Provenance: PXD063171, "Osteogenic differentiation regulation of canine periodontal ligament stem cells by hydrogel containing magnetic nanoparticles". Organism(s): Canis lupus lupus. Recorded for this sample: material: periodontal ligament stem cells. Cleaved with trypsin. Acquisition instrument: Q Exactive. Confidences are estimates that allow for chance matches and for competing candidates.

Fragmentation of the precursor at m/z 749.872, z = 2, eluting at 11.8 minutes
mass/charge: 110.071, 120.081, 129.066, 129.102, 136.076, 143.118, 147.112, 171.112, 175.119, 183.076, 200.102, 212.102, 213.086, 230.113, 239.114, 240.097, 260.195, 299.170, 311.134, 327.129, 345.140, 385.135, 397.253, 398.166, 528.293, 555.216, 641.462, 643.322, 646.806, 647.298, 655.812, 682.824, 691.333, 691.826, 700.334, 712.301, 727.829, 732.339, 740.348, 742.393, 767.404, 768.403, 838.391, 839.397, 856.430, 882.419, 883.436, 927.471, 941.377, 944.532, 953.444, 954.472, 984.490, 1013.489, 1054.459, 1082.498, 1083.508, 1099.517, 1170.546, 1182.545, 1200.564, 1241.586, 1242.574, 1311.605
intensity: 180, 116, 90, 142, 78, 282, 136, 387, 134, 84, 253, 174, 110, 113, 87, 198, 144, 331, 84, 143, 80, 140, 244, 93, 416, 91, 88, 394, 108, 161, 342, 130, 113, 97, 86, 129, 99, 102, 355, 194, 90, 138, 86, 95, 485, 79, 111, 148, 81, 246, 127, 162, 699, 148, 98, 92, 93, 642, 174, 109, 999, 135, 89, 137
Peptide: VAQTDGANVDMHLK (99%)
Modified residues: none
Calculated mass: 1497.7246 Da
Bond coverage: 12 of 13
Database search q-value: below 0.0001
Observed mass: 1497.729 Da
Residues whose order the peaks leave open: A7-N8
Fragment ions:
* 147.112 = y1
* 260.195 = y2
* 397.253 = y3
* 528.293 = y4
* 643.322 = y5
* 742.393 = y6
* 927.471 = y8
* 984.490 = y9
* 1099.517 = y10
* 1200.564 = y11
* 700.334 = y13^2
* 171.112 = b2
* 299.170 = b3
* 129.102 = y1-H2O
* 1082.498 = y10-NH3
* 1182.545 = y11-H2O
* 1311.605 = y12-NH3
* 655.812 = y12-H2O^2
* 691.333 = y13-H2O^2
* 691.826 = y13-NH3^2
* 839.397 = b9-NH3
* 143.118 = a2
* 129.066 = int. GA
* 200.102 = int. AQ
* 212.102 = int. QT-H2O
* 230.113 = int. QT
* 327.129 = int. QTD-H2O
* 345.140 = int. QTD
* 110.071 = imm. H
* 1083.508 = y10-NH3+i